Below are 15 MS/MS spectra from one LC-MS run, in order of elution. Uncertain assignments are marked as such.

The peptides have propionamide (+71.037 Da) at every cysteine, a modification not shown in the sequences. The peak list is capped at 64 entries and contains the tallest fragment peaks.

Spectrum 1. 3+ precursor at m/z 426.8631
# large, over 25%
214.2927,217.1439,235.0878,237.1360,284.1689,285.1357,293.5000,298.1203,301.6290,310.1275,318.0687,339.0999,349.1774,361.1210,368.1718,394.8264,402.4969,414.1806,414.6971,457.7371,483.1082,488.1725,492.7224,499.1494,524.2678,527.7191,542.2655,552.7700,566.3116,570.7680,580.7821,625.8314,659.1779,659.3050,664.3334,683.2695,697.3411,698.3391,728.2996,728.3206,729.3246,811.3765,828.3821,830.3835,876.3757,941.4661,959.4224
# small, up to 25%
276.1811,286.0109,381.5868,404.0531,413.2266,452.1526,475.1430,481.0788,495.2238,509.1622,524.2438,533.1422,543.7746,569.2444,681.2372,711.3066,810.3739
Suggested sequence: CYLMHEFHK
Estimated probability: 98%
Intensity explained: 25%
Cleavages seen: 5 of 8
Protein: ELMO domain-containing protein 1 (ELMOD1, Q8N336)
Assigned peaks:
mz,ion
284.1689,y2+
697.3411,y5+
349.1774,y5++
828.3821,y6+
414.6971,y6++
941.4661,y7+
552.7700,y8++
413.2266,y3-H2O+
542.2655,y4-H2O+
810.3739,y6-H2O+
310.1275,a2+
414.1806,internal HEF

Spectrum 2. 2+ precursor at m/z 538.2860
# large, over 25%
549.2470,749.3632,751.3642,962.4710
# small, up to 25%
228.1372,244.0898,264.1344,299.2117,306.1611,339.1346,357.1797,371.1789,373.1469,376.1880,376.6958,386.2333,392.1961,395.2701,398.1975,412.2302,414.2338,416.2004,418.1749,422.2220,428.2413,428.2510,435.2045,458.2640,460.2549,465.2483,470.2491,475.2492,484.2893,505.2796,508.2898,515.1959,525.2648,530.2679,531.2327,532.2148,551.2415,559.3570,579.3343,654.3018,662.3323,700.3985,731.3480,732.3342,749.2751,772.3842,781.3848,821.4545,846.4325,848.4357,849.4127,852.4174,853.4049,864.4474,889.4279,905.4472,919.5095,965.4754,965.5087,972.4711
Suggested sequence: LGGVSLNEMR
Estimated probability: 99%
Intensity explained: 62%
Cleavages seen: 8 of 9
Protein: Syntaxin-binding protein 1 (STXBP1, P61764)
Assigned peaks:
mz,ion
306.1611,y2+
435.2045,y3+
549.2470,y4+
662.3323,y5+
749.3632,y6+
848.4357,y7+
905.4472,y8+
962.4710,y9+
228.1372,b3+
414.2338,b5+
418.1749,y3-NH3+
531.2327,y4-H2O+
532.2148,y4-NH3+
731.3480,y6-H2O+
732.3342,y6-NH3+
416.2004,y7-NH3++
357.1797,internal LNE

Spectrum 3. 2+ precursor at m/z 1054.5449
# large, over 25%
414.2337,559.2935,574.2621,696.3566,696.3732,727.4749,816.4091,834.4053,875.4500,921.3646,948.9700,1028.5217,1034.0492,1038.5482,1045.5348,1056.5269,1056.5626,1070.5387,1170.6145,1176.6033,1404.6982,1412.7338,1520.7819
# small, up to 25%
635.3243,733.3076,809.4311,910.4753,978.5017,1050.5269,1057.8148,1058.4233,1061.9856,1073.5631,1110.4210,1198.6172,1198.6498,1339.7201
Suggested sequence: IVNSCVFVHQTLHQANAR
Estimated probability: 90%
Intensity explained: 41%
Cleavages seen: 8 of 17
Protein: Cytoplasmic dynein 1 heavy chain 1 (DYNC1H1, Q14204)
Assigned peaks:
mz,ion
559.2935,y5+
696.3566,y6+
809.4311,y7+
910.4753,y8+
1038.5482,y9+
1520.7819,y13+
414.2337,b4+
834.4053,b7+
1070.5387,b9+
1198.6172,b10+
1412.7338,b12+
1404.6982,y12-NH3+
816.4091,b7-H2O+
1045.5348,prec-H2O++

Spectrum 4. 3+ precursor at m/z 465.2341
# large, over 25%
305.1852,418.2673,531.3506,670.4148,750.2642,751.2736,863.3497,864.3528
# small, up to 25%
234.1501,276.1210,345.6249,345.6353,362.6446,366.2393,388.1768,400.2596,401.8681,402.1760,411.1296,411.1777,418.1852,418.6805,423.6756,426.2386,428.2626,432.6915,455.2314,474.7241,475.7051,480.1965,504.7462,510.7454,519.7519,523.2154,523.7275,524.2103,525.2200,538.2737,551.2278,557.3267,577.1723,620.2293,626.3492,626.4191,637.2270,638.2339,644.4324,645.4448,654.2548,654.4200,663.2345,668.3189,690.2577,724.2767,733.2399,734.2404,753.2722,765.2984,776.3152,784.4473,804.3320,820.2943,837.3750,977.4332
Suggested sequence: NGLAGCEM(+15.99)LLTGK
Estimated probability: 65%
Assigned peaks:
mz,ion
305.1852,y3+
418.2673,y4+
531.3506,y5+
519.7519,y9++
863.3497,b8+
400.2596,y4-H2O+
510.7454,y9-H2O++
864.3528,b8+ 13C

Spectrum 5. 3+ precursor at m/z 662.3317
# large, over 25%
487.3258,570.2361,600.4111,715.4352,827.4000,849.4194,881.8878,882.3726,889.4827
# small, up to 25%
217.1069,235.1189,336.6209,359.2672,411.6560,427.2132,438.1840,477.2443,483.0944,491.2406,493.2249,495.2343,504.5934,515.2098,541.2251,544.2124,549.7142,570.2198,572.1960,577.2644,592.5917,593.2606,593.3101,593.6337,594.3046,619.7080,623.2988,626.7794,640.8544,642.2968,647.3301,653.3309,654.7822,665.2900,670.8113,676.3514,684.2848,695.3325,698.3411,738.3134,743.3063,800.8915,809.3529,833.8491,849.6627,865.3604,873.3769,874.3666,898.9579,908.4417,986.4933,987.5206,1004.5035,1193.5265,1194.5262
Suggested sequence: STVPHAYAT(-18.01)ADCDLGAVLK
Estimated probability: 80%
Runners-up: STVPHAYATAD(-18.01)CDLGAVLK, 10%
Protein: Pyruvate dehydrogenase protein X component, mitochondrial (PDHX, O00330)
Assigned peaks, taking the likeliest candidate:
mz,ion
359.2672,y3+
487.3258,y5+
600.4111,y6+
715.4352,y7+
889.4827,y8+
1004.5035,y9+
800.8915,y15++
849.4194,y16++
898.9579,y17++
593.3101,b6+
827.4000,b8+
491.2406,b10++
986.4933,y9-H2O+
626.7794,b12-H2O++
684.2848,b13-H2O++
623.2988,internal PHAYAT(-18.01)

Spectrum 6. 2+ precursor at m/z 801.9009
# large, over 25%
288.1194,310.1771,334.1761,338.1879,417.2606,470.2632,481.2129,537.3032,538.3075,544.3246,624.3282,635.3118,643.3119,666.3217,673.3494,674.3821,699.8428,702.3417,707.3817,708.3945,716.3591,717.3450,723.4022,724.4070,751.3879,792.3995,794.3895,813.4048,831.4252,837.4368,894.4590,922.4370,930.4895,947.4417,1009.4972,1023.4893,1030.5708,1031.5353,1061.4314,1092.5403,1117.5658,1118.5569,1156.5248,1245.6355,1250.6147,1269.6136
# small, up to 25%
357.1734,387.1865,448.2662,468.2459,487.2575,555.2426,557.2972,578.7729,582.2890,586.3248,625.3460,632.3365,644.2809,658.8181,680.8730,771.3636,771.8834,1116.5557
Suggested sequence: GLYLM(+15.99)DGNVSNIYK
Estimated probability: 99%
Intensity explained: 27%
Cleavages seen: 9 of 13
Protein: Cytoplasmic FMR1-interacting protein 2 (CYFIP2, Q96F07)
Assigned peaks:
mz,ion
310.1771,y2+
537.3032,y4+
624.3282,y5+
723.4022,y6+
837.4368,y7+
894.4590,y8+
1009.4972,y9+
1156.5248,y10+
578.7729,y10++
1269.6136,y11+
635.3118,y11++
334.1761,b3+
702.3417,b7-CH4SO+

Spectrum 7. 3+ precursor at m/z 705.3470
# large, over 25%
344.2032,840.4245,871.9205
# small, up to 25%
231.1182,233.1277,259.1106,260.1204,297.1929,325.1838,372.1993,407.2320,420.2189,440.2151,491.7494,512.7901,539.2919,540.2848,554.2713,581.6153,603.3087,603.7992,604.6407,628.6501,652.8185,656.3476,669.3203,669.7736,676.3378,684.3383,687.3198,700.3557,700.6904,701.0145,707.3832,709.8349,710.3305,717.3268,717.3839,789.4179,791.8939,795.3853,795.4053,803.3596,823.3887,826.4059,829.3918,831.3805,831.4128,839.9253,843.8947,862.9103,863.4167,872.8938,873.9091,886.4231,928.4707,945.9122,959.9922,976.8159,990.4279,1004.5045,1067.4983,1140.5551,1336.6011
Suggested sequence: (+27.99)-MVIPGGIDVHTHFQM(+15.99)PYK
Estimated probability: 40%
Assigned peaks:
mz,ion
407.2320,y3+
554.2713,y4+
829.3918,y6+
1067.4983,y8+
709.8349,y11++
823.3887,y14++
871.9205,y15++
581.6153,y15+++
928.4707,y16++
259.1106,b2+
372.1993,b3+
839.9253,y15-CH4SO++
862.9103,y15-H2O++
863.4167,y15-NH3++
231.1182,a2+
344.2032,a3+
440.2151,internal PGGID

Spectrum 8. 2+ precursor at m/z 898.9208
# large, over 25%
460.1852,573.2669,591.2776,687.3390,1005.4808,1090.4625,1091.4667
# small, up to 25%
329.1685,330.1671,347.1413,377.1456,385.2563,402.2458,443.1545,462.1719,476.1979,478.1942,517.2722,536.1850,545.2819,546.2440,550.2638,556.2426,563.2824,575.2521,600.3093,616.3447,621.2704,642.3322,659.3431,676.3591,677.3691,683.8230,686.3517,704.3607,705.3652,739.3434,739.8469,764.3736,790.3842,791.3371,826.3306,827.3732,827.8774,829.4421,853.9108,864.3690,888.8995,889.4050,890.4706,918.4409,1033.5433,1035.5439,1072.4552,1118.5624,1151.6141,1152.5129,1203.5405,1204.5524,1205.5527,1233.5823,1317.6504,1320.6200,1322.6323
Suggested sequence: AAWM(+15.99)SDISQCVDNIR isolated at M+1
Estimated probability: 98%
Intensity explained: 20%
Cleavages seen: 10 of 14
Protein: Ras-specific guanine nucleotide-releasing factor 2 (RASGRF2, O14827)
Assigned peaks:
mz,ion
402.2458,y3+
517.2722,y4+
616.3447,y5+
790.3842,y6+
918.4409,y7+
1005.4808,y8+
1118.5624,y9+
1233.5823,y10+
1320.6200,y11+
827.3732,y13++
476.1979,b4+
791.3371,b7+
889.4050,prec-H2O++
827.8774,y13++ 13C

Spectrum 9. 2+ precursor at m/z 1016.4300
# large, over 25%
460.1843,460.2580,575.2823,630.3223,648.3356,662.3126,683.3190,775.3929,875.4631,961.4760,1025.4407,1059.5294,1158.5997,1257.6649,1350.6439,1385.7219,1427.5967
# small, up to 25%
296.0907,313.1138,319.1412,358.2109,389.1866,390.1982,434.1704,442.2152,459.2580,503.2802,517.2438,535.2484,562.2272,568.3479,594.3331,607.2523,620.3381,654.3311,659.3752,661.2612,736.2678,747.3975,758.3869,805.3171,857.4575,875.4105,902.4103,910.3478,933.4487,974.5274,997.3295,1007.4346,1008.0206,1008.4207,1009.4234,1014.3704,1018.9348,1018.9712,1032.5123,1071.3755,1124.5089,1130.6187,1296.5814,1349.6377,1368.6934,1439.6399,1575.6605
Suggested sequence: NGFDQCDYGWLSDAS(+27.99)VR
Estimated probability: 85%
Intensity explained: 29%
Cleavages seen: 10 of 16
Protein: Versican core protein (VCAN, P13611)
Assigned peaks:
mz,ion
460.2580,y4+
575.2823,y5+
662.3126,y6+
775.3929,y7+
961.4760,y8+
1296.5814,y11+
319.1412,b3+
434.1704,b4+
562.2272,b5+
736.2678,b6+
1014.3704,b8+
1071.3755,b9+
997.3295,b8-NH3+
1007.4346,prec-H2O++

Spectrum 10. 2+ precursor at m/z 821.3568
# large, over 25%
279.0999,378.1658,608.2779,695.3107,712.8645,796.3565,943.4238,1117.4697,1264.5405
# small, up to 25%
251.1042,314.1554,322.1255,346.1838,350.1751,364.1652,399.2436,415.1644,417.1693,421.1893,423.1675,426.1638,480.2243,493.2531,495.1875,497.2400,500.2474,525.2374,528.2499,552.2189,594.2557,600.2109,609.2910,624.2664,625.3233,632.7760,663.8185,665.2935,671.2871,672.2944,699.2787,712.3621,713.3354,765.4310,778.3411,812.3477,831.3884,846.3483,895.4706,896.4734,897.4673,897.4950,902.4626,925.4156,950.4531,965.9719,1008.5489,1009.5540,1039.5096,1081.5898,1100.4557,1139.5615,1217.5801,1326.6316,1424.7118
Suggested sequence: YDVFCFTSN(+0.98)FNGR
Estimated probability: 98%
Intensity explained: 65%
Cleavages seen: 9 of 12
Protein: Hyaluronan and proteoglycan link protein 1 (HAPLN1, P10915)
Assigned peaks:
mz,ion
346.1838,y3+
493.2531,y4+
608.2779,y5+
695.3107,y6+
796.3565,y7+
943.4238,y8+
1117.4697,y9+
1264.5405,y10+
632.7760,y10++
279.0999,b2+
378.1658,b3+
525.2374,b4+
699.2787,b5+
846.3483,b6+
778.3411,y7-H2O+
925.4156,y8-H2O+
1100.4557,y9-NH3+
624.2664,y10-NH3++
251.1042,a2+
350.1751,a3+
497.2400,a4+
671.2871,a5+
812.3477,prec-H2O++
421.1893,internal VFC
423.1675,internal CFT

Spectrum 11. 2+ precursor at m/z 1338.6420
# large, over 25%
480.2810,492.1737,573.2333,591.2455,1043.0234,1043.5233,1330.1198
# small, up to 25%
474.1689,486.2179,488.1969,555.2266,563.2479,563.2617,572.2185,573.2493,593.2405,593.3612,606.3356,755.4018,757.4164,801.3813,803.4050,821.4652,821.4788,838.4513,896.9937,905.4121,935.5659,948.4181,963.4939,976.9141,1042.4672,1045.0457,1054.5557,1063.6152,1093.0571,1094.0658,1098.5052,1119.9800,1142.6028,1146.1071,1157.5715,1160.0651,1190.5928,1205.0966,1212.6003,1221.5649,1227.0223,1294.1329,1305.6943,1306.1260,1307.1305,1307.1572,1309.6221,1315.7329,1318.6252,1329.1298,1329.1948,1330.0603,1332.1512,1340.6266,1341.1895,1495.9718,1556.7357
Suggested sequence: CSTEVPLM(+15.99)CVNYDQ(+0.98)LDLLFVSK
Estimated probability: 45%
Runners-up: CSTEVPLM(+15.99)CVN(+0.98)YDQLDLLFVSK, 25%; CSTEVPLM(+15.99)CVNYDQLDLLFVSK isolated at M+1, 10%
Protein: Serine/threonine-protein kinase B-raf (BRAF, P15056)
Assigned peaks, taking the likeliest candidate:
mz,ion
480.2810,y4+
593.3612,y5+
821.4788,y7+
1063.6152,y9+
1043.5233,y17++
1093.0571,y18++
1157.5715,y19++
492.1737,b4+
591.2455,b5+
801.3813,b7+
948.4181,b8+
474.1689,b4-H2O+
573.2333,b5-H2O+
563.2479,a5+
1330.1198,prec-NH3++

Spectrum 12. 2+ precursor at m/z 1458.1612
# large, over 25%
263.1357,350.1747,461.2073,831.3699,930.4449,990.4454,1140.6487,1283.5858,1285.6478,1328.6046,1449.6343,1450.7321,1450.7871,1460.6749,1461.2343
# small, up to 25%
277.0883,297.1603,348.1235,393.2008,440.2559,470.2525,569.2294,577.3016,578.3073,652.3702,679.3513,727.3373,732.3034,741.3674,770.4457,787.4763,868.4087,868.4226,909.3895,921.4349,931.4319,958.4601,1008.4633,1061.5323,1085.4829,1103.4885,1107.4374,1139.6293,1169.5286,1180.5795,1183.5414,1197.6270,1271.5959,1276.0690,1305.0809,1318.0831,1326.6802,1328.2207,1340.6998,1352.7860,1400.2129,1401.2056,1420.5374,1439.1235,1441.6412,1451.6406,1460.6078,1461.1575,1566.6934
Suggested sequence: M(+15.99)EAIPCVVGDEEVWTSDVQYQVSPF
Estimated probability: 90%
Intensity explained: 33%
Cleavages seen: 11 of 24
Protein: Delta-1-pyrroline-5-carboxylate dehydrogenase, mitochondrial (ALDH4A1, P30038)
Assigned peaks:
mz,ion
263.1357,y2+
350.1747,y3+
577.3016,y5+
868.4226,y7+
1169.5286,y10+
277.0883,b2+
348.1235,b3+
461.2073,b4+
732.3034,b6+
831.3699,b7+
930.4449,b8+
1441.6412,b13-H2O+
1449.6343,prec-NH3++

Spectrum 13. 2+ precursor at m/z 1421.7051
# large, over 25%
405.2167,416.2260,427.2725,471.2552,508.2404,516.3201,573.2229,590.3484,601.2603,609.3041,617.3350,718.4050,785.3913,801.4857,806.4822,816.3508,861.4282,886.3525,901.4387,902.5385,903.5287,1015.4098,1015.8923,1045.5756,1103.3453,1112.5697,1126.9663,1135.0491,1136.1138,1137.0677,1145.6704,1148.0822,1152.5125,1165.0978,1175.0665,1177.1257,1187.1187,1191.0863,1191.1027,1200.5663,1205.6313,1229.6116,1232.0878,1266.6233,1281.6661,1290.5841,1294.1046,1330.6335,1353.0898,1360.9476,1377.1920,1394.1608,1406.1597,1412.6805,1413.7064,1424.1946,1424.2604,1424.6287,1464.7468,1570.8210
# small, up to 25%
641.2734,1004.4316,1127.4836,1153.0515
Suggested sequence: ALGAIVYITEIDPICALQ(+0.98)ACM(+15.99)DGFR
Estimated probability: 30%
Runners-up: ALGAIVYITEIDPICALQACM(+15.99)DGFR isolated at M+1, 20%
Assigned peaks, taking the likeliest candidate:
mz,ion
641.2734,y5+
886.3525,y7+
1015.4098,y8+
801.4857,b8+
902.5385,b9+
1200.5663,y20-NH3++
1377.1920,y24-H2O++
1412.6805,prec-H2O++

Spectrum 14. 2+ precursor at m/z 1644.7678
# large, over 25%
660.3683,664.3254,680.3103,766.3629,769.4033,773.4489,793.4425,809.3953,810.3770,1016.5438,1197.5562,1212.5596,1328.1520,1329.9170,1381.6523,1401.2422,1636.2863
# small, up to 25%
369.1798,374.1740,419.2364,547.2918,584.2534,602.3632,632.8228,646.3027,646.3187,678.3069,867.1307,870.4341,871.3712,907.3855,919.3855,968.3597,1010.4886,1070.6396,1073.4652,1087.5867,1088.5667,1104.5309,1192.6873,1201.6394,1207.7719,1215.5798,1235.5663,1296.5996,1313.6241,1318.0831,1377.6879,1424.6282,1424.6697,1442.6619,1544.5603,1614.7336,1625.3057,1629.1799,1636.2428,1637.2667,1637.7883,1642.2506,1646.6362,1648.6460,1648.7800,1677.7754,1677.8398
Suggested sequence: ATYSQLYQAWTEGLDWCNAGWLLEGSVR
Estimated probability: 85%
Intensity explained: 35%
Cleavages seen: 10 of 27
Protein: Hyaluronan and proteoglycan link protein 2 (HAPLN2, Q9GZV7)
Assigned peaks:
mz,ion
547.2918,y5+
660.3683,y6+
773.4489,y7+
1016.5438,y9+
1087.5867,y10+
1201.6394,y11+
664.3254,b6+
1212.5596,b10+
1313.6241,b11+
1442.6619,b12+
1424.6697,y24-H2O++
646.3187,b6-H2O+
809.3953,b7-H2O+
810.3770,b7-NH3+
1296.5996,b11-NH3+
1424.6282,b12-H2O+
1636.2428,prec-NH3++

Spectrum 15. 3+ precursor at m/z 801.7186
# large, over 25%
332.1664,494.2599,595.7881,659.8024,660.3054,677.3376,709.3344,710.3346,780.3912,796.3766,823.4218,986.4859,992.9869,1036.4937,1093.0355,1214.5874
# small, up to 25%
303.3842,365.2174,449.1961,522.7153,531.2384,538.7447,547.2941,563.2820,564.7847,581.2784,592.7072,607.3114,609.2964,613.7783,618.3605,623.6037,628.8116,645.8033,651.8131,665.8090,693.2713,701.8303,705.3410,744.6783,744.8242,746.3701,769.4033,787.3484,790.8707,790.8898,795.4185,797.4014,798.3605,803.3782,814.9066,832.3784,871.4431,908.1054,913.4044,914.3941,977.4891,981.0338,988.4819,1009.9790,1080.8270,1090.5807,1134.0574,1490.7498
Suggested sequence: M(+15.99)AISDELHYLEVYLTDEFAK
Estimated probability: 99%
Intensity explained: 52%
Cleavages seen: 13 of 19
Protein: Vacuolar protein sorting-associated protein 35 (VPS35, Q96QK1)
Assigned peaks:
mz,ion
365.2174,y3+
494.2599,y4+
609.2964,y5+
710.3346,y6+
823.4218,y7+
986.4859,y8+
1214.5874,y10+
1490.7498,y12+
992.9869,y16++
1036.4937,y17++
1093.0355,y18++
332.1664,b3+
913.4044,b8+
538.7447,b9++
659.8024,b11++
709.3344,b12++
790.8707,b13++
780.3912,prec-CH4SO+++

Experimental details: Sample organism: Homo sapiens. Recorded for this sample: material: cerebral cortex; clinical group: chronic traumatic encephalopathy; extract: sarkosyl-insoluble fraction. Digestion was done with trypsin. Source instrument: timsTOF Pro.